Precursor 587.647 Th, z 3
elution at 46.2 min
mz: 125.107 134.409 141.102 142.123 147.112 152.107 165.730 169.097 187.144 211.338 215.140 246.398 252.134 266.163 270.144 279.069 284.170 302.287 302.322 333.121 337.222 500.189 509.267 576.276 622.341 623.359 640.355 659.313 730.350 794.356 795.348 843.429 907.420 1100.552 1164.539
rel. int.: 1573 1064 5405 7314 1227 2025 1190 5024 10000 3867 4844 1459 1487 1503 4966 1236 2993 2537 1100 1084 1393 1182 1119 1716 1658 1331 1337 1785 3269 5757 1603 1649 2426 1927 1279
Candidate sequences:
#1 LTPATLGSLIAM(ox)YEHK	0.90
PTMs: oxidation on M12
Formula: C79H129N19O24S
Calculated mass: 1759.9179 Da
Measured neutral mass: 1759.919 Da
Residues whose order the peaks leave open: L1-T2, P3-L9, A11-M12, Y13-E14
Assigned peaks: 147.11 (y1), 187.14 (a2), 215.14 (b2), 252.13 (int(TPA-H2O)), 270.14 (int(TPA)), 284.17 (y2), 576.28 (y4), 659.31 (y5-CH4SO), 730.35 (y6-CH4SO), 794.36 (y6), 843.43 (y7-CH4SO), 907.42 (y7)

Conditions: The study's record names Hordeum vulgare and Rhizopus arrhizus. Recorded for this sample: treatment: solid-state fermentation with Rhizopus oryzae; material: brewer's spent grain. Protein digestion was performed with trypsin. Fragmentation by HCD; spectra measured on Q Exactive HF.